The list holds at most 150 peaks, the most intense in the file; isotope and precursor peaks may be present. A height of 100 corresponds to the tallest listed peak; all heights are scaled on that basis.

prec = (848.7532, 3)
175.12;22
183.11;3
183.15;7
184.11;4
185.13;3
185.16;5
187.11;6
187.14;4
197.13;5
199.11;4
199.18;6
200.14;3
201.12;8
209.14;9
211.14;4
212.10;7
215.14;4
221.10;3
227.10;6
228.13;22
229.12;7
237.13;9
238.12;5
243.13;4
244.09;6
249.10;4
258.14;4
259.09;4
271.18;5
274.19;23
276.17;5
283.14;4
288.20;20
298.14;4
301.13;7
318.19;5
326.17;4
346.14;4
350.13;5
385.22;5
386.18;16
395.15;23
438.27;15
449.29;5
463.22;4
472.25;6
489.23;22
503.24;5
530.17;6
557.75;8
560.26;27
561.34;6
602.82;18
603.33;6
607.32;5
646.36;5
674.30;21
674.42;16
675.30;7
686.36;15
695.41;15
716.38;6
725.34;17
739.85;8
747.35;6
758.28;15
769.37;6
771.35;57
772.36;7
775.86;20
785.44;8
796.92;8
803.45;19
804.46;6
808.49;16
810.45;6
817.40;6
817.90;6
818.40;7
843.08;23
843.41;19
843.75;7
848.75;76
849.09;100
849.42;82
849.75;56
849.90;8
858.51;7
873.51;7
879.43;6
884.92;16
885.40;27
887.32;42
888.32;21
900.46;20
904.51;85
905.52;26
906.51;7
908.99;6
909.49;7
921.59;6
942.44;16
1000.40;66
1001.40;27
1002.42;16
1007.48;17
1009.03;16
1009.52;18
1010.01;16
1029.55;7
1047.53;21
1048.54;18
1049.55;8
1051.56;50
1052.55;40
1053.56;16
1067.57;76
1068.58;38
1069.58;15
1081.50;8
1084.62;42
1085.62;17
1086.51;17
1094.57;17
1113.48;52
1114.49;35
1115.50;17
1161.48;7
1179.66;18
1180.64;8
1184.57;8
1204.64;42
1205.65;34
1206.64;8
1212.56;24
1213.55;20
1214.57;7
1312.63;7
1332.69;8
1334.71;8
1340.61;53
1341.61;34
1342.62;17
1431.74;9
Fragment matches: 175.12 (y1), 185.13 (internal AI), 187.14 (internal LT-CO), 197.13 (internal LT-H2O), 200.14 (internal VQ-CO), 201.12 (internal DL-CO), 215.14 (internal LT), 228.13 (internal VQ), 229.12 (internal DL), 243.13 (internal EL), 271.18 (y2-NH3), 288.20 (y2), 301.13 (internal HY), 530.17 (b4), 561.34 (y5), 602.82 (y10 2+), 603.33 (y10 2+ 13C), 674.42 (y6), 716.38 (y12 2+), 758.28 (b6), 785.44 (y7-H2O), 803.45 (y7), 804.46 (y7 13C), 843.08 (precursor-NH3 3+), 843.41 (precursor-NH3 3+ 13C), 843.75 (precursor-NH3 3+ 13C2), 848.75 (precursor 3+), 849.09 (precursor 3+ 13C), 849.42 (precursor 3+ 13C2), 849.75 (precursor 3+ 13C3), 887.32 (b7), 888.32 (b7 13C), 904.51 (y8), 905.52 (y8 13C), 1000.40 (b8), 1001.40 (b8 13C), 1067.57 (y9), 1068.58 (y9 13C), 1069.58 (y9 13C2), 1113.48 (b9), 1114.49 (b9 13C), 1204.64 (y10), 1205.65 (y10 13C), 1206.64 (y10 13C2), 1212.56 (b10), 1213.55 (b10 13C), 1332.69 (y11), 1340.61 (b11), 1341.61 (b11 13C), 1431.74 (y12)
Call: C(+39.99)DRDLDELIVQHYTELTTAIR
Probability correct: 0.70

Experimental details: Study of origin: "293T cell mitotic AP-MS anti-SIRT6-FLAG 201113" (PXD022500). The biological source of the sample is Homo sapiens. Conditions of this sample: strain: HEK293T; material: cells; treatment: paclitaxel (mitotic arrest); time: mitosis; medium: DMEM with 10% fetal bovine serum; extract: anti-FLAG immunoprecipitation, in-gel digest. Cleaved with trypsin. Instrument and fragmentation method: Q Exactive HF, HCD.